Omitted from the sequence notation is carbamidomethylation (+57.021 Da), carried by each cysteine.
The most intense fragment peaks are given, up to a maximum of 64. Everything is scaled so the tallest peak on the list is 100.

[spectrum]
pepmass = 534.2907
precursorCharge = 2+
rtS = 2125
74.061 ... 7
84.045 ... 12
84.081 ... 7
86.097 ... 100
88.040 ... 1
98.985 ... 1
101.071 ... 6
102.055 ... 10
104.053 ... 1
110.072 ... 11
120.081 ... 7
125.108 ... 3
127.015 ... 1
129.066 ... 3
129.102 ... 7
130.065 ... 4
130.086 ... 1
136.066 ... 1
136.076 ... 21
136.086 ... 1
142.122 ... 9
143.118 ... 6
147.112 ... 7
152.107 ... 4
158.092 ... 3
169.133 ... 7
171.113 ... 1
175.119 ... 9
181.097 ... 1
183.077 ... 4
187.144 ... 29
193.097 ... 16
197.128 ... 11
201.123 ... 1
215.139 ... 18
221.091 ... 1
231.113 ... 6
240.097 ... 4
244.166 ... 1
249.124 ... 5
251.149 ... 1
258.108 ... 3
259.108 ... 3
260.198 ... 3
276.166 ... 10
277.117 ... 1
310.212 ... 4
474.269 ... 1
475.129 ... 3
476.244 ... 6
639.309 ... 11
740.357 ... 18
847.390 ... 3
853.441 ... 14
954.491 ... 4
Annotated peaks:
mz,ion
175.12,y1 +R
276.17,y2 +T
476.24,y4 +AE
639.31,y5 +Y
740.36,y6 +T
853.44,y7 +L
954.49,y8 +T
215.14,b2 +LT
158.09,y1-17
197.13,b2-18
310.21,b3-18
187.14,a2
74.06,imm. T
84.05,imm. E-18
86.10,imm. L/I
102.06,imm. E
136.08,imm. Y
Call: LTLTYAETR 99%
PTMs: none
Explained intensity: 66%
Backbone bonds with an ion: 7 of 8
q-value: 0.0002
Protein match: DNA helicase II (uvrD, P03018)
Taxon: Escherichia coli
Residues the ladder does not order: A6-E7

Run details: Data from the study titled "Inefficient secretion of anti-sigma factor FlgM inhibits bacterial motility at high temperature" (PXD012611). Organism: Escherichia coli. Experimental condition: run type: fraction series; material: cells; pool: peptides of all growth temperatures (37°C and 42°C); extract: high pH reversed-phase peptide fraction. Proteins were subjected to digestion with trypsin. The mass spectrometer used for acquisition was Q Exactive.